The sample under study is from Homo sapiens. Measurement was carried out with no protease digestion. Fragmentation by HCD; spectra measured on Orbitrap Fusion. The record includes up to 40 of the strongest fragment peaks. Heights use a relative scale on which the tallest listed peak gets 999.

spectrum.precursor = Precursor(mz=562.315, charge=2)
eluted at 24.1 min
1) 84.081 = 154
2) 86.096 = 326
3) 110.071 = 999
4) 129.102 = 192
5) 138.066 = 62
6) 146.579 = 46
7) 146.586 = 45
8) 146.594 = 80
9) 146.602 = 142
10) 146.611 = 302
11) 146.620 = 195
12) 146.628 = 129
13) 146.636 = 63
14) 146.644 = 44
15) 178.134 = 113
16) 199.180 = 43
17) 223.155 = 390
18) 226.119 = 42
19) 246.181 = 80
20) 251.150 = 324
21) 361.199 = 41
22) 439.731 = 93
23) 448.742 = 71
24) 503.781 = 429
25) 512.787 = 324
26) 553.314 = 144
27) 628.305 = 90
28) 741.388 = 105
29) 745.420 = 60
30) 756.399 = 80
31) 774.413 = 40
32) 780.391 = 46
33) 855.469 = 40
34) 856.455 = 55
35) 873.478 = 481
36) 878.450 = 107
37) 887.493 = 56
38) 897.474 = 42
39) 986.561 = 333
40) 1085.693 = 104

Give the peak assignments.
246.18 is y2+ | 745.42 is y6+ | 873.48 is y7+ | 986.56 is y8+ | 251.15 is b2+ | 878.45 is b7+ | 439.73 is b7++ | 855.47 is y7-H2O+ | 856.46 is y7-NH3+ | 361.20 is b3-H2O+ | 223.16 is a2+ | 553.31 is parent-H2O++ | 84.08 is immonium K-NH3 | 86.10 is immonium L/I | 110.07 is immonium H

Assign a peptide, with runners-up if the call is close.
HLQERVDKV (0.99)